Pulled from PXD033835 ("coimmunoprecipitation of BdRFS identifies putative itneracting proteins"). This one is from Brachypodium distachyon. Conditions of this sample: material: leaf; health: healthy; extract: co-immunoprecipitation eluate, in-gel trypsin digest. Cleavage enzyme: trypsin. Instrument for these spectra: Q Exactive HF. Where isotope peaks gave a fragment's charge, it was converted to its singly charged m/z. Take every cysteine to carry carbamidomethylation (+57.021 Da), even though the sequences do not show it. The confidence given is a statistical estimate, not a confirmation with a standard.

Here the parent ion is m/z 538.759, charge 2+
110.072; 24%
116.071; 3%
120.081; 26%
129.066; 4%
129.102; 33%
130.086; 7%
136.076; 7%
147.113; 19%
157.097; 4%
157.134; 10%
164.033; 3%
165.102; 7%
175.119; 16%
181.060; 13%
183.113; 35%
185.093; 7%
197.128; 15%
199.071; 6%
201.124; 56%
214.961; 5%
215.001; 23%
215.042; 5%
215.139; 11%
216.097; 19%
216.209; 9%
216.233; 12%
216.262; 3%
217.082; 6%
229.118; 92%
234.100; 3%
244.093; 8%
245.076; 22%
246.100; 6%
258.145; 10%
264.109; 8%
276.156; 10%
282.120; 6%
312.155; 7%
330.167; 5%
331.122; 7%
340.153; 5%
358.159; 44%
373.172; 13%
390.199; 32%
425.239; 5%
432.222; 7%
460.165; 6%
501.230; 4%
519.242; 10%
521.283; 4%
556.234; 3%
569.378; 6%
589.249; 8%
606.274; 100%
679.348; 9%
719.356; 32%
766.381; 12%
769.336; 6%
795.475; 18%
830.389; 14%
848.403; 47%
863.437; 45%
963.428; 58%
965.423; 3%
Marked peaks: 606.274: y5, 229.118: b2, 963.428: y8, 201.124: a2, 848.403: y7, 358.159: b3, 129.102: y1-H2O, 719.356: y6, 390.199: y3, 245.076: int DE, 216.097: int EN-CO, 147.113: y1, 830.389: y7-H2O, 373.172: y3-NH3, 258.145: y2-H2O, 276.156: y2, 519.242: y4, 589.249: y5-NH3, 244.093: int EN, 331.122: int SEN, 130.086: y1-NH3, 217.082: int SE, 199.071: int SE-H2O, 460.165: int SENE, 330.167: a3, 340.153: b3-H2O, 501.230: y4-H2O
Sequence: LDEISENEK
Match confidence: confident
Monoisotopic mass: 1075.5033 Da | Explained intensity: 63% | Protein: UTP--glucose-1-phosphate uridylyltransferase (LOC100830469, I1ISL8) | Species: Brachypodium distachyon | Precursor neutral mass: 1075.503 Da